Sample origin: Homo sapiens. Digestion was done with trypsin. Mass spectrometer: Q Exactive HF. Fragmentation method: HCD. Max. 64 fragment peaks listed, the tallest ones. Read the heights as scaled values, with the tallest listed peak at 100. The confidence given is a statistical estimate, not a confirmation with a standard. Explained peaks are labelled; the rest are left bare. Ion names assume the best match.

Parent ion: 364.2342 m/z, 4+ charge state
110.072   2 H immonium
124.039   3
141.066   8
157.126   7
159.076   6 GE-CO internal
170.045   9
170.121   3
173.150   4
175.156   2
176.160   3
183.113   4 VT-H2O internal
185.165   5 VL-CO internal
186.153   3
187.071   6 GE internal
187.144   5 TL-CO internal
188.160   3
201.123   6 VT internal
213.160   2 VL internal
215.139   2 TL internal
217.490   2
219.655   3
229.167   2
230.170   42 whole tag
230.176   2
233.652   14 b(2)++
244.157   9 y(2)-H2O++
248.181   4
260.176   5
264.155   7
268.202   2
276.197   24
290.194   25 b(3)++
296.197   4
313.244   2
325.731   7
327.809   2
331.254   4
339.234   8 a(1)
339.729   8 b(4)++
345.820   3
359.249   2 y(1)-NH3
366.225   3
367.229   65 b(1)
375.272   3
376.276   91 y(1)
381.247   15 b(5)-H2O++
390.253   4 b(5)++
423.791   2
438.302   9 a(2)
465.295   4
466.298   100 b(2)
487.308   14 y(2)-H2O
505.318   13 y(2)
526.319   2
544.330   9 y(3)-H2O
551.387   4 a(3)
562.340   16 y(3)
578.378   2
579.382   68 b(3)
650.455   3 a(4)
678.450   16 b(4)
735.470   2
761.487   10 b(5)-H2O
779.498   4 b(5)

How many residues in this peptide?
Residue count: 9.

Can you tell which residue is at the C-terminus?
Lysine, i.e. K.

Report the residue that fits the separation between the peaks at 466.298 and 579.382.
The observed gap, 113.084, agrees with the residue mass of leucine or isoleucine (L/I), 113.084.

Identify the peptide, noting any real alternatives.
[TMT6plex]-HVLVTLGEK[TMT6plex] (confident, 99%)